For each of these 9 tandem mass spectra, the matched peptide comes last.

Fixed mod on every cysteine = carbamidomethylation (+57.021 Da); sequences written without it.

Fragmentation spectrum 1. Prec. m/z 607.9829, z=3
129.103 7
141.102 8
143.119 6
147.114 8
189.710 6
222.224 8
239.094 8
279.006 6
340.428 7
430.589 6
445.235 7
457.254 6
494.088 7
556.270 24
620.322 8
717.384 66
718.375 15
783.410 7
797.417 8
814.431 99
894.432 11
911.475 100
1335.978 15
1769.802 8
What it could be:
1. APTASQLQNPPPPTSSTK	highly likely, 90%
Chemical formula: C78H128N22O28; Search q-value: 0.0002; Protein's organism: Verticillium dahliae; Observed mass: 1820.927 Da
Explained peaks: 129.103: y1-H2O, 141.102: a2, 147.114: y1, 556.270: b6, 620.322: y6, 717.384: y7, 797.417: b8, 814.431: y8, 894.432: b9-NH3, 911.475: b9

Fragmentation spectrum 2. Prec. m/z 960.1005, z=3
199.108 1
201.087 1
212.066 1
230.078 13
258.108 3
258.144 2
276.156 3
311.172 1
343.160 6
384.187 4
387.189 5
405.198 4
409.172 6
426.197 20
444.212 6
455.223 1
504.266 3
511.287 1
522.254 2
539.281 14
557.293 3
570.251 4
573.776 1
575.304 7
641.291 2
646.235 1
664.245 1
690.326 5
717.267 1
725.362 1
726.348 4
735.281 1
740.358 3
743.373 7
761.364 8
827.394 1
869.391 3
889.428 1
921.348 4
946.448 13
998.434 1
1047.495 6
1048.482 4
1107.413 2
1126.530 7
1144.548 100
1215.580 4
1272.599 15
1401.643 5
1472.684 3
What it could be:
1. DNLTLWTSSDSGEAEGAPTGQADAVEEK	almost certain, 99%
Chemical formula: C119H184N32O51; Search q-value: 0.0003; Protein's organism: Verticillium dahliae; Observed mass: 2877.280 Da
Explained peaks: 199.108: int PT, 201.087: int EA, 212.066: b2-H2O, 230.078: b2, 258.108: int GEA, 258.144: y2-H2O, 276.156: y2, 343.160: b3, 384.187: int PTGQ, 387.189: y3-H2O, 405.198: y3, 426.197: b4-H2O, 444.212: b4, 455.223: int PTGQA, 504.266: y4, 539.281: b5-H2O, 557.293: b5, 570.251: int PTGQAD, 575.304: y5, 690.326: y6, 725.362: b6-H2O, 726.348: b6-NH3, 743.373: b6, 761.364: y7, 827.394: b7-NH3, 889.428: y8, 946.448: y9, 1047.495: y10, 1126.530: y11-H2O, 1144.548: y11, 1215.580: y12, 1272.599: y13, 1401.643: y14, 1472.684: y15

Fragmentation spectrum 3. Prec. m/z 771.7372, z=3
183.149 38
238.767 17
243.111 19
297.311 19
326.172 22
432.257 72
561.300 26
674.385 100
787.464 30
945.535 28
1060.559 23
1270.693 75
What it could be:
1. ETGQNELVTAPLDGTILEGVTR	highly likely, 90%
Chemical formula: C98H165N27O37; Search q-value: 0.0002; Protein's organism: Verticillium dahliae; Observed mass: 2312.190 Da
Explained peaks: 243.111: int QN, 326.172: int PLD, 432.257: y4, 561.300: y5, 674.385: y6, 787.464: y7, 945.535: y9, 1060.559: y10, 1270.693: y12

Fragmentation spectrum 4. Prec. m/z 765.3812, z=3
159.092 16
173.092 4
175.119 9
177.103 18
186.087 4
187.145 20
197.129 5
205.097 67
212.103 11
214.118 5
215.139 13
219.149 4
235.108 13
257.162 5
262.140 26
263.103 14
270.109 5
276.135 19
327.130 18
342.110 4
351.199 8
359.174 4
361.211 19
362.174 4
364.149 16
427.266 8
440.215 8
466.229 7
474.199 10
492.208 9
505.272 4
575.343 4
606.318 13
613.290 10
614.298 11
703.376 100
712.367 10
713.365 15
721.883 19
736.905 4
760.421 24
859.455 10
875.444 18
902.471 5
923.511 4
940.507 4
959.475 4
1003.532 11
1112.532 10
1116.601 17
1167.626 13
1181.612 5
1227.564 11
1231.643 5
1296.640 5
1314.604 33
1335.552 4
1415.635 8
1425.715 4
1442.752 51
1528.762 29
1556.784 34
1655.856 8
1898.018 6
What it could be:
1. FGATDFVNPNDLKDGQTIVDK	almost certain, 99%
Chemical formula: C101H156N26O35; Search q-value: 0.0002; Protein's organism: Verticillium dahliae; Observed mass: 2293.122 Da
Explained peaks: 173.092: int AT, 177.103: a2, 186.087: int GQ, 187.145: int TI-CO, 197.129: int TI-H2O, 205.097: b2, 212.103: int NP, 214.118: int VN, 215.139: int TI, 235.108: int DF-CO, 262.140: y2, 263.103: int DF, 276.135: b3, 327.130: int PND, 359.174: b4-H2O, 361.211: y3, 364.149: int TDF, 440.215: int PNDL, 474.199: b5-H2O, 492.208: b5, 575.343: y5, 713.365: y13-NH3^2, 721.883: y13^2, 760.421: y7, 875.444: y8, 959.475: y17^2, 1003.532: y9, 1231.643: y11, 1425.715: y13-NH3, 1442.752: y13, 1556.784: y14, 1655.856: y15

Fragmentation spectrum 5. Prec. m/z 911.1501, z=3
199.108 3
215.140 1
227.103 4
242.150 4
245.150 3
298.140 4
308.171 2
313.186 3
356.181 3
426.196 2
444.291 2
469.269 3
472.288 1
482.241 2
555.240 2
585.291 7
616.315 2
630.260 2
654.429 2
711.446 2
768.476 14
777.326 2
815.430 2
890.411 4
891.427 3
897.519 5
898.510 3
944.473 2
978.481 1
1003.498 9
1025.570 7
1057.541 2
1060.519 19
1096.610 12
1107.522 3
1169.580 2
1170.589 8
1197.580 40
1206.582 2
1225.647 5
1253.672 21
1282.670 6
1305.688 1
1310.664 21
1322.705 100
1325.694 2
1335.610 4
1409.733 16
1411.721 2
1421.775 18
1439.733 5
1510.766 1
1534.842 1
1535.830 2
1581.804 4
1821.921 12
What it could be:
1. FSGGSHGFLIGHIVPEAQEGGPIGLVR	almost certain, 99%
Chemical formula: C124H191N35O35; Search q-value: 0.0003; Protein's organism: Verticillium dahliae; Observed mass: 2730.428 Da
Explained peaks: 199.108: int PE-CO, 227.103: int PE, 298.140: int PEA, 308.171: int IGH, 426.196: int PEAQ, 444.291: y4, 555.240: int PEAQE, 630.260: b7, 654.429: y6, 711.446: y7, 768.476: y8, 777.326: b8, 890.411: b9, 897.519: y9, 1003.498: b10, 1025.570: y10, 1060.519: b11, 1096.610: y11, 1169.580: a12, 1197.580: b12, 1225.647: y12, 1282.670: a13, 1305.688: y13-NH3, 1310.664: b13, 1322.705: y13, 1409.733: b14, 1421.775: y14, 1534.842: y15

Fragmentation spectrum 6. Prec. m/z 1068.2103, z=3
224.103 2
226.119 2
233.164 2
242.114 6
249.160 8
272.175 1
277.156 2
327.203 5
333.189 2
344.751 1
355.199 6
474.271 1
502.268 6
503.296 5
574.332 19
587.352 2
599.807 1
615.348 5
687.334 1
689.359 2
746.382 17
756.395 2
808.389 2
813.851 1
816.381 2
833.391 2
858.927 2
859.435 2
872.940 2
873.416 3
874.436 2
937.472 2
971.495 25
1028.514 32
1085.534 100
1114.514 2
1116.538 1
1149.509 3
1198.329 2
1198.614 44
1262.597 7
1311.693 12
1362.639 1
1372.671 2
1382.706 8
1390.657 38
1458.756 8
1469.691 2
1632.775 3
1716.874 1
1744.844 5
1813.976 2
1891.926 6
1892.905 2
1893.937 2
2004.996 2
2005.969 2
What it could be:
1. YLNDETIYHIQPSGLFIIGGPQGDAGLTGR	almost certain, 99%
Chemical formula: C144H220N38O45; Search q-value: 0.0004; Observed mass: 3201.609 Da
Explained peaks: 224.103: int PSG-H2O, 226.119: int QP, 242.114: int PSG, 249.160: a2, 277.156: b2, 333.189: y3, 355.199: int PSGL, 502.268: int PSGLF, 503.296: y5, 574.332: y6, 599.807: y13^2, 615.348: int PSGLFI, 687.334: b11-NH3^2, 689.359: y7, 746.382: y8, 816.381: b14^2, 872.940: b15^2, 874.436: y9, 937.472: b16-H2O^2, 971.495: y10, 1028.514: y11, 1085.534: y12, 1149.509: b9, 1198.614: y13, 1262.597: b10, 1311.693: y14, 1372.671: b11-H2O, 1390.657: b11, 1458.756: y15, 1469.691: b12-H2O, 1744.844: b15, 1891.926: b16, 2004.996: b17

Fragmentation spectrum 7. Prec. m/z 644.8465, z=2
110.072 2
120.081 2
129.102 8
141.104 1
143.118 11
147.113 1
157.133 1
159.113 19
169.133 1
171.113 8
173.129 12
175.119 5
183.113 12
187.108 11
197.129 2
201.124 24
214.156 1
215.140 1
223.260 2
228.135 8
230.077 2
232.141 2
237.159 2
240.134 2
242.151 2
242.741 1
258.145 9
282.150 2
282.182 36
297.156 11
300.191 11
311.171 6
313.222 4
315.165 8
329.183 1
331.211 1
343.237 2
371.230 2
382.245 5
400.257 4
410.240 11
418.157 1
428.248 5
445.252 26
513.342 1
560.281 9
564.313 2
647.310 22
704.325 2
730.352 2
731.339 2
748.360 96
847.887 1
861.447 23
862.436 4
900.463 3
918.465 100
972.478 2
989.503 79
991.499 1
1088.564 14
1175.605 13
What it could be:
1. ISVAGITSDNVGR	almost certain, 99%
Chemical formula: C53H93N17O20; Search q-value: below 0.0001; Observed mass: 1287.678 Da
Explained peaks: 143.118: int VA-CO, 159.113: int SV-CO, 171.113: int VA, 173.129: a2, 175.119: y1, 183.113: b2-H2O, 187.108: int SV, 197.129: int IT-H2O, 201.124: b2, 215.140: int IT, 228.135: int VAG, 230.077: int DN, 232.141: y2, 240.134: int SVA-H2O, 242.151: int AGI, 258.145: int SVA, 282.182: b3-H2O, 300.191: b3, 315.165: int SVAG, 331.211: y3, 343.237: a4, 371.230: b4, 400.257: a5, 410.240: b5-H2O, 418.157: int TSDN, 428.248: b5, 445.252: y4, 560.281: y5, 647.310: y6, 730.352: y7-H2O, 731.339: y7-NH3, 748.360: y7, 861.447: y8, 900.463: y9-H2O, 918.465: y9, 972.478: y10-NH3, 989.503: y10, 1088.564: y11, 1175.605: y12

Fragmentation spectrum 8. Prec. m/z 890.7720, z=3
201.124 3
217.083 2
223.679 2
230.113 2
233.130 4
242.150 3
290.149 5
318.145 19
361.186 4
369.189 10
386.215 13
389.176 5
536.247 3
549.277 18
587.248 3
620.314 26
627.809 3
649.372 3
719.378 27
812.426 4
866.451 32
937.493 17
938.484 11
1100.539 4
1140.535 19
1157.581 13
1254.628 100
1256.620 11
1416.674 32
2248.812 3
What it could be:
1. DLM(+15.99)GTAKPYFIYPGYAFVAYPNR	highly likely, 90%
Chemical formula: C128H180N28O33S; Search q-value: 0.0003; Protein's organism: Verticillium dahliae; Observed mass: 2669.294 Da
Explained peaks: 201.124: a2, 230.113: int GTA, 318.145: int LM(+15.99)G, 369.189: y3-NH3, 386.215: y3, 536.247: int PGYAF, 549.277: y4, 587.248: b6-H2O, 620.314: y5, 627.809: y11^2, 719.378: y6, 866.451: y7, 937.493: y8, 1100.539: y9, 1140.535: b10, 1157.581: y10, 1254.628: y11, 1416.674: b12

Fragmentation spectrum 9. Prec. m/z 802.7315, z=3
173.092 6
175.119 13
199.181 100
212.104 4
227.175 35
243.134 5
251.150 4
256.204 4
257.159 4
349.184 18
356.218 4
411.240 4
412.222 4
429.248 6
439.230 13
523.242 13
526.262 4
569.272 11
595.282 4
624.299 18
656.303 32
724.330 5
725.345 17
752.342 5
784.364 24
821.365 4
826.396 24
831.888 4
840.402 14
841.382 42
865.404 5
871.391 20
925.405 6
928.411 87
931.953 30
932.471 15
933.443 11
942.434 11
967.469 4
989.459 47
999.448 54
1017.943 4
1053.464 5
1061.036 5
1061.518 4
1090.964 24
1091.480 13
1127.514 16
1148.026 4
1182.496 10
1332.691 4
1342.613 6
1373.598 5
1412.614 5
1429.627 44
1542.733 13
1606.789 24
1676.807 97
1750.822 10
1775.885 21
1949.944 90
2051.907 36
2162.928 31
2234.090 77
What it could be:
1. ATGGGLSSVGGGSSTIKYTTTSSSSR	highly likely, 90%
Chemical formula: C97H164N30O41; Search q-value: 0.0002; Protein's organism: Homo sapiens; Observed mass: 2405.173 Da
Explained peaks: 173.092: b2, 175.119: y1, 212.104: b3-H2O, 349.184: y3, 439.230: b6-H2O, 523.242: y5, 526.262: b7-H2O, 624.299: y6, 725.345: y7, 826.396: y8, 931.953: y19^2, 989.459: y9, 1676.807: y17, 1775.885: y18, 1949.944: y20, 2234.090: y24

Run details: The specimen is from Verticillium dahliae JR2. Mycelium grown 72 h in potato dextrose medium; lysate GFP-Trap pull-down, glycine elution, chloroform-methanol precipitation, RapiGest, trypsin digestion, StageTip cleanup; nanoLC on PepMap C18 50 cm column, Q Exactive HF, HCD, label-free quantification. Cleaved with trypsin. These spectra were measured on Q Exactive HF. Where isotope peaks gave a fragment's charge, it was converted to its singly charged m/z.